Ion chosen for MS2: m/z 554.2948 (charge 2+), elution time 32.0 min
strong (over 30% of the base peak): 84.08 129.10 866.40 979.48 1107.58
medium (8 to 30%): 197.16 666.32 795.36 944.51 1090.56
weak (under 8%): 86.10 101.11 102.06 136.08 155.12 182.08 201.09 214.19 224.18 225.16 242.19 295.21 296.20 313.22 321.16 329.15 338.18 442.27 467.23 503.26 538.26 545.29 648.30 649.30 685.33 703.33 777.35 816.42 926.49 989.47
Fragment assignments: 182.08 -> y1+ +Y, 338.18 -> y2+ +R, 467.23 -> y3+ +E, 538.26 -> y4+ +A, 666.32 -> y5+ +Q, 795.36 -> y6+ +E, 866.40 -> y7+ +A, 979.48 -> y8+ +L, 242.19 -> b2+ +KL, 313.22 -> b3+ +A, 442.27 -> b4+ +E, 321.16 -> y2-NH3+, 648.30 -> y5-H2O+, 649.30 -> y5-NH3+, 777.35 -> y6-H2O+, 224.18 -> b2-H2O+, 225.16 -> b2-NH3+, 295.21 -> b3-H2O+, 296.20 -> b3-NH3+, 101.11 -> a1+, 214.19 -> a2+, 545.29 -> precursor-H2O++, 1107.58 -> precursor+, 201.09 -> int. AE, 329.15 -> int. AEQ, 84.08 -> immonium K-NH3, 86.10 -> immonium L/I, 102.06 -> immonium E, 136.08 -> immonium Y
Leading candidate: KLAEQAERY
Confidence: near certain, 99%
Close rivals: none found
Modified residues: none
Share of listed intensity explained: 76%
Cleavages seen: 8 of 8
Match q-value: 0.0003

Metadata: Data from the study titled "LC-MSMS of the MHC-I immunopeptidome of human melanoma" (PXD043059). Material from Homo sapiens was analysed. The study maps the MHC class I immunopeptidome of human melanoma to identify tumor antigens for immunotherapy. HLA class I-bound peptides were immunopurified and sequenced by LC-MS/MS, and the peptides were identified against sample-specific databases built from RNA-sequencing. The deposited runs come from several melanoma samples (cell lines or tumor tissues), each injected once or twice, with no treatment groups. Protease treatment was omitted before the peptides were measured. MS used: orbitrap.